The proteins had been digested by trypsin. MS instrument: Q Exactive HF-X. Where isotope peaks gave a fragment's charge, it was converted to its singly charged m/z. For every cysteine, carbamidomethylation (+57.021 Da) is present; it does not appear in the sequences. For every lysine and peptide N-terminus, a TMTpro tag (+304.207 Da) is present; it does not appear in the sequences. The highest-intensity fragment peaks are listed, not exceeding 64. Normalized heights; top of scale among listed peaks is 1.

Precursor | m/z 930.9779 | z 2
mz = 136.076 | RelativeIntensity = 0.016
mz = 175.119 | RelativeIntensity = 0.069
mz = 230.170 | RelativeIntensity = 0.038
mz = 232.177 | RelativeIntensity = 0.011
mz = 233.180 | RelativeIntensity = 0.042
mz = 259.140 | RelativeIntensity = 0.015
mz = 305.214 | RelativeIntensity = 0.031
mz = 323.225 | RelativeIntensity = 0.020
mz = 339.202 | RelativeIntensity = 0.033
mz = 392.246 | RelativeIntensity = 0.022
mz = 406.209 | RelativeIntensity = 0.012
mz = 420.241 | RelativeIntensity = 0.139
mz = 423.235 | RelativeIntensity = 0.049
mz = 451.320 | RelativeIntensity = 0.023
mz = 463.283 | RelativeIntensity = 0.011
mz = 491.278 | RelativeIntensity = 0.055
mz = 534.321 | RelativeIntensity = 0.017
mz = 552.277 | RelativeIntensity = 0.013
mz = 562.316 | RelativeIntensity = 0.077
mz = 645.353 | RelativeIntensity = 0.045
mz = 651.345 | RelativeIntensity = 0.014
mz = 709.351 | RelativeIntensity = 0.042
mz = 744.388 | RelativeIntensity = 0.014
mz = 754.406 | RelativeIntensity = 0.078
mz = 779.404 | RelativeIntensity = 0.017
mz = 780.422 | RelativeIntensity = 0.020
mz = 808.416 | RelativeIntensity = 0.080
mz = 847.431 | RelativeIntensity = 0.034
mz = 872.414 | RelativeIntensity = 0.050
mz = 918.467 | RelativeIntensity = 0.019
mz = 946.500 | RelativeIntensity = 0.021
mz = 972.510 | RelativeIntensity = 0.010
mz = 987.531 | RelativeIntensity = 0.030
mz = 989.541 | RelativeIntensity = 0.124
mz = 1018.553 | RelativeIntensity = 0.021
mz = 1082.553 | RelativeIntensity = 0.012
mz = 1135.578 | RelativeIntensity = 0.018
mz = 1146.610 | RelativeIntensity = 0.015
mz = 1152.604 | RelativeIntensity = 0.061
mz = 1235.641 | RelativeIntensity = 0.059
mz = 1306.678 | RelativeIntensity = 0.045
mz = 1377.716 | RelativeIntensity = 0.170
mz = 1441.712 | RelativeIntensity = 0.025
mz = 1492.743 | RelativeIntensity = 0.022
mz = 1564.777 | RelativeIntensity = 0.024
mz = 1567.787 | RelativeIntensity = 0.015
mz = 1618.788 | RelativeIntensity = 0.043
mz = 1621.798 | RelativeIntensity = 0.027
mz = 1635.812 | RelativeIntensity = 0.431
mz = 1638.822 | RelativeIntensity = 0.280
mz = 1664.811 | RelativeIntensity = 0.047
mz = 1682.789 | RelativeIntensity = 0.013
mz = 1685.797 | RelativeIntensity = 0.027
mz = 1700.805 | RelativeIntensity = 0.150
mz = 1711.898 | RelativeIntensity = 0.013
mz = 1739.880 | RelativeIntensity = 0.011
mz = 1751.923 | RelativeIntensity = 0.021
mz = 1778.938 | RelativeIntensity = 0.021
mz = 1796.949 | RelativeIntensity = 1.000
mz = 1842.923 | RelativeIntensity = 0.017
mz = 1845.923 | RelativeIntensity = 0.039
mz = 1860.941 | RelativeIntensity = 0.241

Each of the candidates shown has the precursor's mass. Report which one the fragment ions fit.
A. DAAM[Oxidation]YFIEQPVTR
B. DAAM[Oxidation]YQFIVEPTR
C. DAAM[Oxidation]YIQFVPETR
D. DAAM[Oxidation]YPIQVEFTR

Candidate D: DAAM[Oxidation]YPIQVEFTR. The matched b and y ions number 9 for A, 9 for B, 9 for C and 14 for D.

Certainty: near certain
What each peak is: 136.076 immonium Y | 175.119 y1 | 259.140 y2-17 | 305.214 whole tag | 339.202 internal-PIQ | 392.246 a1 | 406.209 y3-17 | 420.241 b1 | 423.235 y3 | 463.283 a2 | 491.278 b2 | 534.321 a3 | 552.277 y4 | 562.316 b3 | 645.353 b4-64 | 651.345 y5 | 709.351 b4 | 779.404 y6 | 808.416 b5-64 | 872.414 b5 | 972.510 y8-17 | 989.541 y8 | 1018.553 b7-64 | 1082.553 b7 | 1135.578 y9-17 | 1146.610 b8-64 | 1152.604 y9 | 1235.641 y10-64 | 1306.678 y11-64 | 1377.716 y12-64 | 1441.712 y12 | 1567.787 b11-18 | 1860.941 precursor